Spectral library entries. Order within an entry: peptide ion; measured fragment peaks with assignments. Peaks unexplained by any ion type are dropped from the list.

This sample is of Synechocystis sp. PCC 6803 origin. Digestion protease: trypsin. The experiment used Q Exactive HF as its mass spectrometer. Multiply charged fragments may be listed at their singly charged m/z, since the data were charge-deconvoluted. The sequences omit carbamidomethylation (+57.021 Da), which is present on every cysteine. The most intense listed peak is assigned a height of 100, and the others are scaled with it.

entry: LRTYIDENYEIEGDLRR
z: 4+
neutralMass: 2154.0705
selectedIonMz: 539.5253
mz_values: [102.055, 112.087, 136.076, 175.119, 215.139, 217.082, 222.655, 226.082, 227.065, 229.118, 237.123, 243.134, 244.093, 245.076, 253.165, 265.118, 270.192, 293.113, 308.680, 359.119, 371.239, 373.200, 407.155, 415.181, 427.277, 444.304, 485.259, 493.229, 506.308, 516.292, 534.303, 599.325, 616.351, 619.392, 647.386, 727.385, 728.366, 745.392, 762.413, 841.452, 858.478, 891.456, 987.487, 987.520, 1005.497, 1150.583, 1247.601, 1264.626, 1376.646, 1491.668, 1508.693]
intensity_values: [27, 5, 95, 28, 7, 11, 15, 7, 2, 7, 7, 5, 5, 14, 13, 12, 10, 8, 8, 4, 7, 6, 2, 3, 2, 18, 6, 3, 14, 2, 100, 6, 5, 19, 42, 2, 10, 2, 61, 4, 35, 36, 6, 40, 40, 32, 13, 17, 9, 19, 10]
ion: ["imm E", "imm R-NH3", "imm Y", "y1+", "int(EI-CO)", "int(DE-CO)", "y3++", "int(EN-H2O)", "int(DE-H2O)", "int(ID)", "int(TY-CO)", "int(EI)", "int(EN)", "int(DE)", "b2-NH3+", "int(TY)", "b2+", "int(YE)", "y5++", "int(DEN)", "b3+", "y6++", "int(ENY)", "int(IEGD)", "y3-NH3+", "y3+", "y8-H2O++", "int(TYID)", "a4+", "b4-H2O+", "b4+", "y5-NH3+", "y5+", "a5+", "b5+", "y6-H2O+", "y6-NH3+", "y6+", "b6+", "y7-NH3+", "y7+", "b7+", "b8-H2O+", "y8+", "b8+", "y9+", "y10-NH3+", "y10+", "y11-NH3+", "y12-NH3+", "y12+"]
Reliability: almost certain, 99%